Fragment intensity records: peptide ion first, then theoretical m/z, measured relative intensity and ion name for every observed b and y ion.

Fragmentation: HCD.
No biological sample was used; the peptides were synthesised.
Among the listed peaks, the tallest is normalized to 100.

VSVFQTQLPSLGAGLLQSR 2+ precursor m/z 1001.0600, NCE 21
m/z 175.12, abundance 2.08, id y1; m/z 262.15, abundance 3.68, id y2; m/z 286.18, abundance 0.88, id b3;
m/z 390.21, abundance 4.81, id y3; m/z 433.24, abundance 1.21, id b4; m/z 503.29, abundance 3.74, id y4;
m/z 561.30, abundance 4.25, id b5; m/z 616.38, abundance 0.80, id y5; m/z 662.35, abundance 2.80, id b6;
m/z 673.40, abundance 4.47, id y6; m/z 720.91, abundance 0.54, id y14^2+; m/z 744.44, abundance 2.22, id y7;
m/z 784.94, abundance 3.23, id y15^2+; m/z 790.41, abundance 7.23, id b7; m/z 801.46, abundance 14.22, id y8;
m/z 858.48, abundance 7.91, id y16^2+; m/z 903.49, abundance 26.98, id b8; m/z 908.01, abundance 1.92, id y17^2+;
m/z 914.54, abundance 2.34, id y9; m/z 951.53, abundance 0.69, id y18^2+; m/z 1000.55, abundance 44.87, id b9;
m/z 1001.57, abundance 100.00, id y10; m/z 1087.58, abundance 1.02, id b10; m/z 1098.63, abundance 69.78, id y11;
m/z 1200.66, abundance 3.63, id b11; m/z 1211.71, abundance 14.56, id y12; m/z 1257.68, abundance 0.81, id b12;
m/z 1328.72, abundance 2.07, id b13; m/z 1339.77, abundance 5.97, id y13; m/z 1440.82, abundance 7.65, id y14;
m/z 1498.83, abundance 1.82, id b15; m/z 1568.88, abundance 2.18, id y15; m/z 1611.91, abundance 1.48, id b16;
m/z 1715.94, abundance 0.42, id y16; m/z 1739.97, abundance 1.52, id b17

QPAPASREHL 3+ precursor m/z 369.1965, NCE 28
m/z 132.10, abundance 12.84, id y1; m/z 269.16, abundance 3.37, id y2; m/z 321.17, abundance 2.47, id y5^2+;
m/z 356.69, abundance 13.53, id y6^2+; m/z 398.20, abundance 1.46, id y3; m/z 405.22, abundance 100.00, id y7^2+;
m/z 419.21, abundance 2.61, id b8^2+; m/z 440.74, abundance 29.15, id y8^2+; m/z 465.25, abundance 13.10, id b5;
m/z 487.74, abundance 6.48, id b9^2+; m/z 489.26, abundance 2.55, id y9^2+; m/z 554.30, abundance 2.25, id y4;
m/z 641.34, abundance 17.13, id y5; m/z 712.37, abundance 30.57, id y6; m/z 809.43, abundance 10.19, id y7

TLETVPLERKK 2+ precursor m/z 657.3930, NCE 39
m/z 147.11, abundance 10.24, id y1; m/z 215.14, abundance 36.25, id b2; m/z 344.18, abundance 13.48, id b3;
m/z 385.75, abundance 5.52, id y6^2+; m/z 431.31, abundance 7.42, id y3; m/z 445.23, abundance 6.23, id b4;
m/z 560.35, abundance 4.69, id y4; m/z 673.44, abundance 7.45, id y5; m/z 770.49, abundance 100.00, id y6;
m/z 869.56, abundance 13.88, id y7; m/z 970.60, abundance 23.30, id y8; m/z 1099.65, abundance 21.18, id y9

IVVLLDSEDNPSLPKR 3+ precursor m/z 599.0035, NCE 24
m/z 175.12, abundance 2.13, id y1; m/z 213.16, abundance 51.71, id b2; m/z 312.23, abundance 19.86, id b3;
m/z 349.22, abundance 2.16, id y6^2+; m/z 400.27, abundance 8.48, id y3; m/z 406.24, abundance 1.91, id y7^2+;
m/z 425.31, abundance 9.25, id b4; m/z 463.76, abundance 1.28, id y8^2+; m/z 513.35, abundance 1.15, id y4;
m/z 528.28, abundance 7.86, id y9^2+; m/z 538.40, abundance 2.02, id b5; m/z 571.79, abundance 10.95, id y10^2+;
m/z 629.31, abundance 30.35, id y11^2+; m/z 653.42, abundance 0.97, id b6; m/z 685.85, abundance 48.88, id y12^2+;
m/z 697.44, abundance 6.56, id y6; m/z 742.39, abundance 44.21, id y13^2+; m/z 791.93, abundance 100.00, id y14^2+;
m/z 811.48, abundance 2.92, id y7; m/z 841.46, abundance 10.05, id y15^2+; m/z 926.51, abundance 1.63, id y8;
m/z 1142.58, abundance 1.33, id y10

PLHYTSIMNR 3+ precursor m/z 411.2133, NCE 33
m/z 175.12, abundance 32.13, id y1; m/z 211.14, abundance 4.57, id b2; m/z 256.14, abundance 1.88, id b4^2+;
m/z 289.16, abundance 23.88, id y2; m/z 306.66, abundance 6.67, id b5^2+; m/z 348.20, abundance 41.21, id b3;
m/z 350.18, abundance 1.54, id b6^2+; m/z 420.20, abundance 100.00, id y3; m/z 511.27, abundance 8.36, id b4;
m/z 533.29, abundance 28.27, id y4; m/z 612.31, abundance 1.56, id b5; m/z 620.32, abundance 42.19, id y5;
m/z 699.35, abundance 8.04, id b6; m/z 721.37, abundance 11.69, id y6; m/z 884.43, abundance 5.91, id y7

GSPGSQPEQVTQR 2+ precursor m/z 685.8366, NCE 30
m/z 145.06, abundance 0.73, id b2; m/z 175.12, abundance 1.47, id y1; m/z 242.11, abundance 3.42, id b3;
m/z 299.14, abundance 1.45, id b4; m/z 303.18, abundance 1.57, id y2; m/z 386.17, abundance 1.50, id b5;
m/z 404.23, abundance 5.15, id y3; m/z 429.23, abundance 2.08, id y7^2+; m/z 493.26, abundance 0.59, id y8^2+;
m/z 503.29, abundance 2.96, id y4; m/z 514.23, abundance 4.08, id b6; m/z 536.77, abundance 0.58, id y9^2+;
m/z 565.28, abundance 0.25, id y10^2+; m/z 613.81, abundance 100.00, id y11^2+; m/z 631.35, abundance 2.82, id y5;
m/z 657.33, abundance 1.57, id y12^2+; m/z 760.39, abundance 2.11, id y6; m/z 857.45, abundance 56.01, id y7;
m/z 868.38, abundance 0.17, id b9; m/z 985.51, abundance 5.24, id y8; m/z 1072.54, abundance 3.57, id y9;
m/z 1129.56, abundance 4.45, id y10; m/z 1226.61, abundance 1.04, id y11

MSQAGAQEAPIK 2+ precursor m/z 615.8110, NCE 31
m/z 147.11, abundance 15.67, id y1; m/z 219.08, abundance 11.56, id b2; m/z 260.20, abundance 4.68, id y2;
m/z 343.20, abundance 1.80, id y6^2+; m/z 347.14, abundance 19.84, id b3; m/z 357.25, abundance 70.51, id y3;
m/z 378.72, abundance 0.93, id y7^2+; m/z 418.18, abundance 12.77, id b4; m/z 428.29, abundance 34.18, id y4;
m/z 442.75, abundance 1.85, id y9^2+; m/z 475.20, abundance 1.44, id b5; m/z 506.77, abundance 3.79, id y10^2+;
m/z 546.23, abundance 1.56, id b6; m/z 550.29, abundance 2.45, id y11^2+; m/z 557.33, abundance 18.99, id y5;
m/z 685.39, abundance 21.25, id y6; m/z 756.43, abundance 18.15, id y7; m/z 813.45, abundance 100.00, id y8;
m/z 884.48, abundance 91.11, id y9; m/z 1012.54, abundance 11.55, id y10; m/z 1099.57, abundance 19.93, id y11